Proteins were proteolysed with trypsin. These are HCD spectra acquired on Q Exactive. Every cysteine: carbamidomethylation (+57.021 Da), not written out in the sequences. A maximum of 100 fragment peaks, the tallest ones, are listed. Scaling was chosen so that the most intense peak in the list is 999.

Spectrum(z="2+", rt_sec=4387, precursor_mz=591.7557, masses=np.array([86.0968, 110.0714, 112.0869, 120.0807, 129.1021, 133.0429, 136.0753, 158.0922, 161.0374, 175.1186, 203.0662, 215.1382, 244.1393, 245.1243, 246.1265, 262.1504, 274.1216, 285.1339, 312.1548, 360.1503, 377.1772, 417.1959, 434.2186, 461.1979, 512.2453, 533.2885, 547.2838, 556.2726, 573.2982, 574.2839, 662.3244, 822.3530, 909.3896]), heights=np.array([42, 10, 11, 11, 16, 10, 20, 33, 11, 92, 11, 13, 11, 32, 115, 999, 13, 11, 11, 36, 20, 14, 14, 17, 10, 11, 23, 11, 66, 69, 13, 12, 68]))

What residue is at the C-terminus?
Arginine [R].

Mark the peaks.
y1 at 175.1186 | y3 at 434.2186 | y4 at 533.2885 | y5 at 662.3244 | y6 at 822.3530 | y7 at 909.3896 | b2 at 274.1216 | y1-NH3 at 158.0922 | y3-NH3 at 417.1959 | a1 at 133.0429 | a2 at 246.1265 | imm. L/I at 86.0968 | imm. R-NH3 at 112.0869

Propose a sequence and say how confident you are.
CISCEVCVR - very strong, 99%